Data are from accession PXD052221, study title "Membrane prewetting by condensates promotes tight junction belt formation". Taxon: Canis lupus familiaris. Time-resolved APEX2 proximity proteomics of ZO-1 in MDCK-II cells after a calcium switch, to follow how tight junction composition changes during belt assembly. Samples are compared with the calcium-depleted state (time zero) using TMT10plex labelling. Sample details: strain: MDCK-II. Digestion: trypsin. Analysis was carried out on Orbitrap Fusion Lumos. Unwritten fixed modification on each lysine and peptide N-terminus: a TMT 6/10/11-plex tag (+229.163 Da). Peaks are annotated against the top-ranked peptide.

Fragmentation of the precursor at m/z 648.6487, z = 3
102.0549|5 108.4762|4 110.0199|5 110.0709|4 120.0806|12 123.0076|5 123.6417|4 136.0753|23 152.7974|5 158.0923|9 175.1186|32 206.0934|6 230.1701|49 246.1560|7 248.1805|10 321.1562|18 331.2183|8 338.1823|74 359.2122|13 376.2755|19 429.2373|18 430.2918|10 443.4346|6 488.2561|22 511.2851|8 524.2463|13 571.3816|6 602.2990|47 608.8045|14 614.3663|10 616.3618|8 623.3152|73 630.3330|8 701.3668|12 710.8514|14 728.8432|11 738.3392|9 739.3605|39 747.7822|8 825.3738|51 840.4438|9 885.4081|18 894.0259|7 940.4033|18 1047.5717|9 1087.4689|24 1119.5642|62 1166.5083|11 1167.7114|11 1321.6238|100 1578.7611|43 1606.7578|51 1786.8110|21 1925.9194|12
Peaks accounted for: E immonium (102.0549), F immonium (120.0806), Y immonium (136.0753), y1-17 (158.0923), y1 (175.1186), intact tag (230.1701), y2-17 (321.1562), a1 (331.2183), y2 (338.1823), b1 (359.2122), b5^2 (429.2373), b2 (488.2561), y4 (524.2463), b3 (602.2990), y5 (623.3152), b4 (701.3668), b10^2 (710.8514), y12^2 (728.8432), y6 (738.3392), b11^2 (739.3605), y7 (825.3738), b5-17 (840.4438), b13^2 (885.4081), y8 (940.4033), y9 (1087.4689), b7 (1119.5642), b9 (1321.6238), a12 (1578.7611), b12 (1606.7578)
Peptide call: EENVRFDSDVGEYR (confident)
Precursor error: +1.0 ppm
Bonds covered: 13 of 13
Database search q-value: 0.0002
Precursor neutral mass: 1942.924 Da